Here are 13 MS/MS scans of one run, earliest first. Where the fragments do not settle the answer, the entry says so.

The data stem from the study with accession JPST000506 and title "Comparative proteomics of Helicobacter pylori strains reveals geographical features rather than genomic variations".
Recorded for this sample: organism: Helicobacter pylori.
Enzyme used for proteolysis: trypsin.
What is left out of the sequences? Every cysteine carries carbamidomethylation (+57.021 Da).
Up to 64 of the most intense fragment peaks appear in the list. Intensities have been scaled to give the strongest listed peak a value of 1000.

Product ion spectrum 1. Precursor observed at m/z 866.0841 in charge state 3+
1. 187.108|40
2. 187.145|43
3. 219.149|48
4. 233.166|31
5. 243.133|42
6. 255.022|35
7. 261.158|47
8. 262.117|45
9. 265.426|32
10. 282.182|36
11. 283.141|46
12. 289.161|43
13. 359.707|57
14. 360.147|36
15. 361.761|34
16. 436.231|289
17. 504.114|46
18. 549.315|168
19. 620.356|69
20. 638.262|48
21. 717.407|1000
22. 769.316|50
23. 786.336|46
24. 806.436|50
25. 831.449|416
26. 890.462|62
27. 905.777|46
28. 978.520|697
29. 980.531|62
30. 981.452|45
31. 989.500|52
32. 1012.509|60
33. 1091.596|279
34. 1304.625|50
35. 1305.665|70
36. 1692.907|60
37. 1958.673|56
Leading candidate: GSQSFMFGYGAGTDVLFNPAIFNR (fairly confident, 90%)
PTMs: none; Explained intensity: 73%
Peak labels:
* 262.117 = int. FN
* 282.182 = int. PAI
* 283.141 = int. NPA
* 289.161 = y2
* 360.147 = b4
* 436.231 = y3
* 549.315 = y4
* 620.356 = y5
* 638.262 = b6
* 717.407 = y6
* 831.449 = y7
* 978.520 = y8
* 1091.596 = y9

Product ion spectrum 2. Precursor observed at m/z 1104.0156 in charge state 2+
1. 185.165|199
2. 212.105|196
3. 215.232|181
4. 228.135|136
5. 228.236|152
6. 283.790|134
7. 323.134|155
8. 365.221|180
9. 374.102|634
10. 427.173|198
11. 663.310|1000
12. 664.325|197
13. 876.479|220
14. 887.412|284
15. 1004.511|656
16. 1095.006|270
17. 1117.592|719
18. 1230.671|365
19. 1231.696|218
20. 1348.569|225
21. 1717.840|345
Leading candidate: QDM[+15.9949]VDDQELLELVEMEVR (fairly confident, 90%)
PTMs: oxidation on M3; Explained intensity: 60%; From protein: Elongation factor Tu (tuf, P56003); Position in protein: 138-155; Protein's organism: Helicobacter pylori
Peak labels:
* 374.102 = b3-NH3
* 663.310 = y5
* 1004.511 = y8
* 1095.006 = precursor-H2O^2
* 1117.592 = y9
* 1230.671 = y10
* 1717.840 = y14

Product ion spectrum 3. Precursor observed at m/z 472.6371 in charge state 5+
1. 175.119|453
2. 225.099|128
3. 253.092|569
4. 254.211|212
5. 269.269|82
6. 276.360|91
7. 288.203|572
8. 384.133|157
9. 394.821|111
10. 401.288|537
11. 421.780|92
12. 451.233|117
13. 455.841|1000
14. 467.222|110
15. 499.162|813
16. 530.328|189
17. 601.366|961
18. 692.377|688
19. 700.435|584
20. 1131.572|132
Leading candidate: DHMDM[+15.9949]PSLHSLEHLVAEIIR (fairly confident, 90%)
PTMs: oxidation on M5; Explained intensity: 67%; From protein: S-ribosylhomocysteine lyase (luxS, O24931); Position in protein: 50-69; Protein's organism: Helicobacter pylori
Peak labels:
* 175.119 = y1
* 225.099 = a2
* 253.092 = b2
* 288.203 = y2
* 384.133 = b3
* 401.288 = y3
* 467.222 = int. HSLE
* 499.162 = b4
* 530.328 = y4
* 601.366 = y5
* 700.435 = y6

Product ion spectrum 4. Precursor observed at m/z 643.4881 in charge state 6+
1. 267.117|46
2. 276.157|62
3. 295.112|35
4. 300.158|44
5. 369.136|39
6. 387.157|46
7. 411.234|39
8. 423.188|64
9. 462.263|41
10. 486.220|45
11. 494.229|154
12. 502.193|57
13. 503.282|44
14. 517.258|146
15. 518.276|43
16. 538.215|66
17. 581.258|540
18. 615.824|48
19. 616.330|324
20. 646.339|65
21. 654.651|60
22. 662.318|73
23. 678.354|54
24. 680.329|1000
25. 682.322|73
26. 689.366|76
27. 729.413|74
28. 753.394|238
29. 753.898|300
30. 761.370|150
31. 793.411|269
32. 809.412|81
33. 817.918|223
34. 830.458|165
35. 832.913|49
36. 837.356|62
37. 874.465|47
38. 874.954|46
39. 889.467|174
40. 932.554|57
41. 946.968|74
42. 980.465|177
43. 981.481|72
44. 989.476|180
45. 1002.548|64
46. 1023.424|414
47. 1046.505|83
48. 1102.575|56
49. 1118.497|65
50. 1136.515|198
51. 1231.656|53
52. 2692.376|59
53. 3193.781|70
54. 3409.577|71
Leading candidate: KGVSAHQITTGEACHLEASMIEGAFDLLKDEGALEK (fairly confident, 90%)
PTMs: only the fixed ones; Explained intensity: 29%; From protein: Hydrogenase/urease maturation factor HypB (hypB, O25560); Position in protein: 93-128; Protein's organism: Helicobacter pylori
Peak labels:
* 276.157 = y2
* 369.136 = int. ACH
* 411.234 = b8^2
* 503.282 = b10-H2O^2
* 615.824 = y11^2
* 646.339 = y6
* 689.366 = y12^2
* 753.394 = y14^2
* 753.898 = y14^2 isotope
* 761.370 = y7
* 809.412 = y15-NH3^2
* 817.918 = y15^2
* 874.465 = y16^2
* 889.467 = y8
* 980.465 = b19-H2O^2
* 989.476 = b19^2
* 1002.548 = y9

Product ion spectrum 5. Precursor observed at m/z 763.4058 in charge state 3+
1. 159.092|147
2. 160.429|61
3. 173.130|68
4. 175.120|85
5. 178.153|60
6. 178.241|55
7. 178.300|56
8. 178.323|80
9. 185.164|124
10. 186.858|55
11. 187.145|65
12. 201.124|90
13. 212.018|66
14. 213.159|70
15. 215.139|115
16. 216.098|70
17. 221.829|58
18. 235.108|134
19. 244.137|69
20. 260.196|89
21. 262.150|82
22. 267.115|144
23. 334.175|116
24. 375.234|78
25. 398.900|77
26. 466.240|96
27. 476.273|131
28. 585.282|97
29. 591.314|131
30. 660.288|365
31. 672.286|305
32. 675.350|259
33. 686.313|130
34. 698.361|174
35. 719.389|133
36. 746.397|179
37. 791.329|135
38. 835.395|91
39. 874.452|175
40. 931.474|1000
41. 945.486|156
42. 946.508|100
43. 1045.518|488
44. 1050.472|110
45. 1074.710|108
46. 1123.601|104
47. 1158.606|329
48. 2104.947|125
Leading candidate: GIEGEVLVSFVINPDGSVTDIK (fairly confident, 90%)
PTMs: none; Explained intensity: 40%
Peak labels:
* 260.196 = y2
* 334.175 = int. VSF
* 466.240 = y9^2
* 476.273 = y4
* 585.282 = b6
* 698.361 = b7
* 719.389 = y7
* 746.397 = y14^2
* 931.474 = y9
* 1045.518 = y10
* 1158.606 = y11
Probable co-eluting peptide: RM[+15.9949]GNANMIDSM[+15.9949]VHDGLWDAFNDYHMGITADNVAQAYHISR, 6+, precursor 762.35. Ions: y1 175.120, y2 262.150, y3 375.234, b6 660.288, b7 791.329, y7 874.452, y8 945.486

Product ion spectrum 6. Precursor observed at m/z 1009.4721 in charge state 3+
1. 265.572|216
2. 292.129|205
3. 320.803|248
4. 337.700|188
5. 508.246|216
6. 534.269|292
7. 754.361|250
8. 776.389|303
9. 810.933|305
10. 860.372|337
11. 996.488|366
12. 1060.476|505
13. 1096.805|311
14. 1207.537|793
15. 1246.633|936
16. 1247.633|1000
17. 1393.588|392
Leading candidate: SLYHNQVLSGFAGSTADAFSLFDM[+15.9949]FER (tentative, 60%); none of these (tentative, 40%)
Peak labels:
* 292.129 = int. SGF
* 534.269 = y4-CH4SO
* 860.372 = y6
* 1060.476 = y8
* 1207.537 = y9
* 1246.633 = b11
* 1247.633 = b11 isotope
* 1393.588 = y11

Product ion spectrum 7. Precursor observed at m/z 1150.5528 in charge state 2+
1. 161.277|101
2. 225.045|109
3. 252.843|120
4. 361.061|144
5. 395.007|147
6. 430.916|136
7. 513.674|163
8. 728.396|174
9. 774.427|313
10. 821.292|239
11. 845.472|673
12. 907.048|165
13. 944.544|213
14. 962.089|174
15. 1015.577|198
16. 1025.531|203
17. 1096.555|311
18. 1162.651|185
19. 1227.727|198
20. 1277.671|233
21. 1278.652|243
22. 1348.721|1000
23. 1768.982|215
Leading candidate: SGESEDSFIADFAVALNTGEIK (fairly confident, 90%)
PTMs: none; Explained intensity: 54%; From protein: Enolase (eno, P48285); Position in protein: 368-389; Protein's organism: Helicobacter pylori
Peak labels:
* 774.427 = y7
* 821.292 = b8-H2O
* 845.472 = y8
* 944.544 = y9
* 1015.577 = y10
* 1162.651 = y11
* 1277.671 = y12
* 1348.721 = y13

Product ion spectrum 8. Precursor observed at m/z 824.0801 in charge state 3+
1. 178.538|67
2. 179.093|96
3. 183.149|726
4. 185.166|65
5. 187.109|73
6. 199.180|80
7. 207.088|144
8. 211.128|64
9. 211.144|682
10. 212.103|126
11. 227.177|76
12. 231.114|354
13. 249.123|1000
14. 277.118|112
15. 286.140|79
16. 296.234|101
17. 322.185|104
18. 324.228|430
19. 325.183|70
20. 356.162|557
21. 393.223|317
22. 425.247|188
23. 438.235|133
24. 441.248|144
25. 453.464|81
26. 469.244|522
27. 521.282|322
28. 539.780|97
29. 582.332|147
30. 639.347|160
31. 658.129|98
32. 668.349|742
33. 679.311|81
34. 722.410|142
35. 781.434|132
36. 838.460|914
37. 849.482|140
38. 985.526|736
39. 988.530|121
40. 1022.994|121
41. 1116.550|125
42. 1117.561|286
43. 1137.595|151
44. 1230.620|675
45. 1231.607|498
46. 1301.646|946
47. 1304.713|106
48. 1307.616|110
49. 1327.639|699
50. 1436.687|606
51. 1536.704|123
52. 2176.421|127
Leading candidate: EFPLILSSEH[+15.9949]ANMFGIFQAFR (leaning, 65%); EFPLILSSEHANM[+15.9949]FGIFQAFR (doubtful, 30%)
The site of the modification is ambiguous.
Peak labels (top candidate):
* 183.149 = int. PL-CO
* 199.180 = int. LI-CO
* 211.144 = int. PL
* 227.177 = int. LI
* 249.123 = a2
* 277.118 = b2
* 322.185 = y2
* 324.228 = int. PLI
* 356.162 = b3-H2O
* 393.223 = y3
* 469.244 = b4-H2O
* 521.282 = y4
* 582.332 = b5-H2O
* 668.349 = y5
* 781.434 = y6
* 838.460 = y7
* 985.526 = y8
* 1116.550 = y9
* 1230.620 = y10
* 1301.646 = y11

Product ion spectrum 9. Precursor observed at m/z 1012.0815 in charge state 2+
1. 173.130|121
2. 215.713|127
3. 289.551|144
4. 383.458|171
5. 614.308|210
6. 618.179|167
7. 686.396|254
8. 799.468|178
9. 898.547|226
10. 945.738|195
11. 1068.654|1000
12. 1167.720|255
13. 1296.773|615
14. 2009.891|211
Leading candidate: SLVENAIEVGIVIGGGNIIR (fairly confident, 90%)
PTMs: none; Explained intensity: 69%; From protein: Uridylate kinase (pyrH, A0A024C4I0); Position in protein: 41-60; Protein's organism: Helicobacter pylori
Peak labels:
* 173.130 = a2
* 614.308 = b6
* 686.396 = y7
* 898.547 = y9
* 1068.654 = y11
* 1167.720 = y12
* 1296.773 = y13

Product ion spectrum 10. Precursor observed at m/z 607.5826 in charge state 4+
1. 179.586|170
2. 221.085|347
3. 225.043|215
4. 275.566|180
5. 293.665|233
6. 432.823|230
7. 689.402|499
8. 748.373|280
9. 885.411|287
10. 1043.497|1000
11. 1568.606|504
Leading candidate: GIKLNYVEAVALISAHIMEEAR (tentative, 60%); none of these (tentative, 40%)
Peak labels:
* 179.586 = y3-NH3^2
* 689.402 = b6
* 748.373 = y6
* 885.411 = y7
* 1043.497 = y9

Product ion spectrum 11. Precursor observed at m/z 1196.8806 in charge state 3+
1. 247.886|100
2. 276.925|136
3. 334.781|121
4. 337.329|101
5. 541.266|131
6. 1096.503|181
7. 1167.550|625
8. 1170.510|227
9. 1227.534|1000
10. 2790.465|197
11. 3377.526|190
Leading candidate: RVFYTGENEAPNFNLFDYAIGFDELDFNDR (tentative, 60%); none of these (tentative, 40%)
Peak labels:
* 1096.503 = b9
* 1167.550 = b10
* 1170.510 = y9
* 1227.534 = y10

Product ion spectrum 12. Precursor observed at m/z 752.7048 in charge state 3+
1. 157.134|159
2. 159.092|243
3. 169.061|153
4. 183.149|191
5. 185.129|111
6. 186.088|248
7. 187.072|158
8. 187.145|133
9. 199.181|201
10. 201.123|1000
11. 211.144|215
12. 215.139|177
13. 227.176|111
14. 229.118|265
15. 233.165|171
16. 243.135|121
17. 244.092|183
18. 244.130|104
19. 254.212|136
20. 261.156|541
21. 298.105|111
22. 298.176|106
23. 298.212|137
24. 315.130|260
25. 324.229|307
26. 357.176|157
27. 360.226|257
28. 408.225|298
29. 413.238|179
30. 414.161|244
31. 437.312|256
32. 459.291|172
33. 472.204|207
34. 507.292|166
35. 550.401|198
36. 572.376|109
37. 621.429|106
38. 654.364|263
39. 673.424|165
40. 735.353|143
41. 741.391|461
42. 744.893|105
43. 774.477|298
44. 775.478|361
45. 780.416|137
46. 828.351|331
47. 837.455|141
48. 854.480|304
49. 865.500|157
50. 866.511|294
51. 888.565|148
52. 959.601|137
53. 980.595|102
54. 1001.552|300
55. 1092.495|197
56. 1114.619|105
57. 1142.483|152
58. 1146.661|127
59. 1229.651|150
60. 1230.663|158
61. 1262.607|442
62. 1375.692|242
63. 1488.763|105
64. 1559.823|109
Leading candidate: NAEPSGGDWLDIFLSFVFNK (confident, 99%)
PTMs: none; Explained intensity: 33%; From protein: Cag pathogenicity island protein 26 (cagA, A0A2Z5W9S7); Position in protein: 203-222; Protein's organism: Helicobacter pylori
Peak labels:
* 159.092 = immonium W
* 169.061 = b2-NH3
* 186.088 = b2
* 244.130 = y2-NH3
* 261.156 = y2
* 298.105 = b3-NH3
* 315.130 = b3
* 408.225 = y3
* 414.161 = int. PSGGD
* 507.292 = y4
* 654.364 = y5
* 741.391 = y6
* 837.455 = y7-NH3
* 854.480 = y7
* 1001.552 = y8
* 1114.619 = y9
* 1142.483 = b11
* 1229.651 = y10
* 1230.663 = y10 isotope

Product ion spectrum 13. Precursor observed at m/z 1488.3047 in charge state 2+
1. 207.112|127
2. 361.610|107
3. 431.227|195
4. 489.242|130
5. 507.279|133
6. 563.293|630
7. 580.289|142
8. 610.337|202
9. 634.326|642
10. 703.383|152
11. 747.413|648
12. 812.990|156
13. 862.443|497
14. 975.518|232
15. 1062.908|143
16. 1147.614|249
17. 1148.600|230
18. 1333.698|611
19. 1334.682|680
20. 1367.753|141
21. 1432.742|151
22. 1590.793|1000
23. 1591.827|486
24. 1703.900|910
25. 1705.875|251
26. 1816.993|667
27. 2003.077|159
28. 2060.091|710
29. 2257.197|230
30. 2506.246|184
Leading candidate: TLSFLTGPVGWIITGVWTAIDIAGPAYR (fairly confident, 90%)
PTMs: none; Explained intensity: 63%; From protein: UPF0174 protein HP_1588 (HP_1588, O26107); Position in protein: 195-222; Protein's organism: Helicobacter pylori
Peak labels:
* 431.227 = b4-H2O
* 489.242 = y4-NH3
* 563.293 = y5
* 634.326 = y6
* 747.413 = y7
* 862.443 = y8
* 975.518 = y9
* 1147.614 = y11
* 1148.600 = y22-NH3^2
* 1333.698 = y12
* 1367.753 = b13-H2O
* 1432.742 = y13
* 1703.900 = y16
* 1816.993 = y17
* 2003.077 = y18
* 2060.091 = y19